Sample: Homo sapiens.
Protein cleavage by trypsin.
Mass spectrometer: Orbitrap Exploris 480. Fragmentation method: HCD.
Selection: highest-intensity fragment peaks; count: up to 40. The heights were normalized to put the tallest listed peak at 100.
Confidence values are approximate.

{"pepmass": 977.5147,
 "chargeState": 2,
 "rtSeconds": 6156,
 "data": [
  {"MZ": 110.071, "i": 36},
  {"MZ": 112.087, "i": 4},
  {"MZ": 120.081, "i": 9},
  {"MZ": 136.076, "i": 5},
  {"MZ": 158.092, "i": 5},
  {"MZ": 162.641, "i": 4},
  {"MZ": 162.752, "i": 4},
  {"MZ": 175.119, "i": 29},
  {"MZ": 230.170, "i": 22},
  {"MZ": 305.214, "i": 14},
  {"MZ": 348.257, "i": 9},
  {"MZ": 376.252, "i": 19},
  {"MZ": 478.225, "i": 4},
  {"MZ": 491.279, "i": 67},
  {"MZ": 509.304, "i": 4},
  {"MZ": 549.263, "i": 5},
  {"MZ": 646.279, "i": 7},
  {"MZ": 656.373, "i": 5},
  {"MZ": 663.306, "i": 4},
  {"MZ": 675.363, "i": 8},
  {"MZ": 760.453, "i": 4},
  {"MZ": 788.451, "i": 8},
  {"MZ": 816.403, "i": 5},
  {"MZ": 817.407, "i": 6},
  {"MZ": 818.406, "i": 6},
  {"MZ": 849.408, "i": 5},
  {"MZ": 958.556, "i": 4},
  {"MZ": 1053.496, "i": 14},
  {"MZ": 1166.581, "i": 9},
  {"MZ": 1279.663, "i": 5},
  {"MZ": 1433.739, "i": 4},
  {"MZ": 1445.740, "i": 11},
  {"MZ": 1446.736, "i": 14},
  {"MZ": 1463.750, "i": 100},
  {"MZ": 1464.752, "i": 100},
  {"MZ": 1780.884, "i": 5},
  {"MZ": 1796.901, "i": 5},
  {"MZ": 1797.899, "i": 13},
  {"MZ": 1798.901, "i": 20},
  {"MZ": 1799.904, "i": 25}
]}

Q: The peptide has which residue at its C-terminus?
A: Arginine, i.e. R.

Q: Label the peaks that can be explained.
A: 175.119: y1, 478.225: y4, 549.263: y5, 663.306: y6, 849.408: y8, 1053.496: y10, 1166.581: y11, 1279.663: y12, 1463.750: y14, 376.252: b1, 491.279: b2, 675.363: b4, 788.451: b5, 958.556: b7, 158.092: y1-NH3, 646.279: y6-NH3, 1445.740: y14-H2O, 348.257: a1, 760.453: a5, 112.087: imm R-NH3, 120.081: imm F, 305.214: intact tag, 1446.736: y14-H2O isotope, 1464.752: y14 isotope

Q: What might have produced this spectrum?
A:
#1 (+304.21)-ADPSLLGFSVNASSER (confidence 0.99)

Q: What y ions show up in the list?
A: y1, y4, y5, y6, y8, y10, y11, y12 and y14.

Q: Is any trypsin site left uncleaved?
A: There are none.

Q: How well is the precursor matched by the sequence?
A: Against the calculated m/z of 977.5137, the error is +1.0 ppm.

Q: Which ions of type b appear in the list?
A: b1, b2, b4, b5 and b7.